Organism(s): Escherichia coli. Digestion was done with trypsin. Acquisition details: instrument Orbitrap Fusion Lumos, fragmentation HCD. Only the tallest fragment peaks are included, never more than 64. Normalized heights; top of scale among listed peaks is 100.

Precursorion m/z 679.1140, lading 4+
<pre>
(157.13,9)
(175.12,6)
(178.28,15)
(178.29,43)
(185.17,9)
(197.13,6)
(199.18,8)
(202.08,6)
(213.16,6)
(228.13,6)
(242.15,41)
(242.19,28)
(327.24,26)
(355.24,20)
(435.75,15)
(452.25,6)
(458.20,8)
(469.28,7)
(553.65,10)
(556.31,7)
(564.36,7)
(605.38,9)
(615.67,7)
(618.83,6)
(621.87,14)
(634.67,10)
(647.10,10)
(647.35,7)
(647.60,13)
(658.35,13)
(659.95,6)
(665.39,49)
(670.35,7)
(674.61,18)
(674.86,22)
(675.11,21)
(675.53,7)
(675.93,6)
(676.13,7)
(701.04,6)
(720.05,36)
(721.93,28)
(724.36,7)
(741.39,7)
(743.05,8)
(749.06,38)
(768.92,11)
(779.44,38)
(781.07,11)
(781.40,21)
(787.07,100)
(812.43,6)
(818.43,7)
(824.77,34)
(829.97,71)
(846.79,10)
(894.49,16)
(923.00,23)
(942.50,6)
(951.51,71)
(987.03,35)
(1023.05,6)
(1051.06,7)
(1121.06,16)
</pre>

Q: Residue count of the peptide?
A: It contains 28 residues.

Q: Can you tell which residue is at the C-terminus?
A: R = arginine.

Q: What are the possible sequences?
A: AGLINSGGAAGGETDLSDAVRTAVINKR
Certainty: 99%

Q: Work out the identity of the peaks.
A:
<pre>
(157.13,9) none
(175.12,6) y1
(178.28,15) none
(178.29,43) none
(185.17,9) internal VI-CO
(197.13,6) none
(199.18,8) none
(202.08,6) internal NS
(213.16,6) internal VI
(228.13,6) internal IN
(242.15,41) b3
(242.19,28) none
(327.24,26) a4
(355.24,20) b4
(435.75,15) none
(452.25,6) b5-NH3
(458.20,8) none
(469.28,7) b5
(553.65,10) y15^3
(556.31,7) b6
(564.36,7) y10^2
(605.38,9) none
(615.67,7) y17^3
(618.83,6) y25^4
(621.87,14) y11^2
(634.67,10) y18^3
(647.10,10) y26^4
(647.35,7) y26^4 13C
(647.60,13) y26^4 13C2
(658.35,13) y19^3
(659.95,6) none
(665.39,49) y12^2
(670.35,7) b8
(674.61,18) p-H2O^4
(674.86,22) p-NH3^4
(675.11,21) p-NH3^4 13C
(675.53,7) none
(675.93,6) none
(676.13,7) none
(701.04,6) y21^3
(720.05,36) y22^3
(721.93,28) y13^2
(724.36,7) b9-NH3
(741.39,7) b9
(743.05,8) none
(749.06,38) y23^3
(768.92,11) none
(779.44,38) y14^2
(781.07,11) none
(781.40,21) none
(787.07,100) y24^3
(812.43,6) b10
(818.43,7) none
(824.77,34) y25^3
(829.97,71) y15^2
(846.79,10) none
(894.49,16) y16^2
(923.00,23) y17^2
(942.50,6) y18-H2O^2
(951.51,71) y18^2
(987.03,35) y19^2
(1023.05,6) none
(1051.06,7) y21^2
(1121.06,16) none
</pre>